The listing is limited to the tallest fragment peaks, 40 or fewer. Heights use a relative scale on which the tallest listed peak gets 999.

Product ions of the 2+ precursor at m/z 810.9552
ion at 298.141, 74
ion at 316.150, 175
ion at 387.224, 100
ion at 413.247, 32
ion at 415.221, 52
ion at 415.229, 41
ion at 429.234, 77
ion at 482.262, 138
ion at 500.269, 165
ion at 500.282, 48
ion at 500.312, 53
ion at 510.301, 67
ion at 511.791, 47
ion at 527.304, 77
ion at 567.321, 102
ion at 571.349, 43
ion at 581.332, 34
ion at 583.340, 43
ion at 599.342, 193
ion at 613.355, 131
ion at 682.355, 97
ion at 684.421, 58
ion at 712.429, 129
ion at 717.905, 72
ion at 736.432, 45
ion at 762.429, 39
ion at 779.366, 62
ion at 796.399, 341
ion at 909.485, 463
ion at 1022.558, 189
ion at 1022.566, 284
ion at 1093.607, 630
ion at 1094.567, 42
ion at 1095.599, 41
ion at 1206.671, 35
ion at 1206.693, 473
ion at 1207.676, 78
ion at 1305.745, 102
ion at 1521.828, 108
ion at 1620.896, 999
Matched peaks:
567.32 y4
682.36 y5 +D
796.40 y6 +N
909.49 y7 +L
1022.57 y8 +L
511.79 y8^2
1093.61 y9 +A
1206.69 y10 +L
717.91 y12^2 +EV
1521.83 y13 +S
316.15 b3 +VSE
415.22 b4 +V
599.34 b6 +LA
712.43 b7 +L
779.37 y6-NH3
298.14 b3-H2O
581.33 b6-H2O
387.22 a4
571.35 a6
1620.90 parent
429.23 internal SEVL
Putative peptide: VSEVLALLNDYKTR - very strong, 99%
Modified residues: none
Precursor error: +4.7 ppm
Share of listed intensity explained: 76%
Backbone bonds with an ion: 10 of 13
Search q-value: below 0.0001
Observed mass: 1619.896 Da
Order not fixed by the main ion series: Y11-R14

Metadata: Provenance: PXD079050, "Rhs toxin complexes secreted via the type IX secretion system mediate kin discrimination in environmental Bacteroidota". Material from Chryseobacterium nematophagum was analysed. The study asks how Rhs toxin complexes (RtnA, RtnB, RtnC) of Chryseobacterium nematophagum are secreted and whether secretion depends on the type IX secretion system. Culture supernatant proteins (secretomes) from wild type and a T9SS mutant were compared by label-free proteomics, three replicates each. Sample details: material: culture supernatant (secreted proteins); time: overnight culture; extract: TCA precipitation. The peptides result from digestion with trypsin. The peptides were measured on timsTOF HT.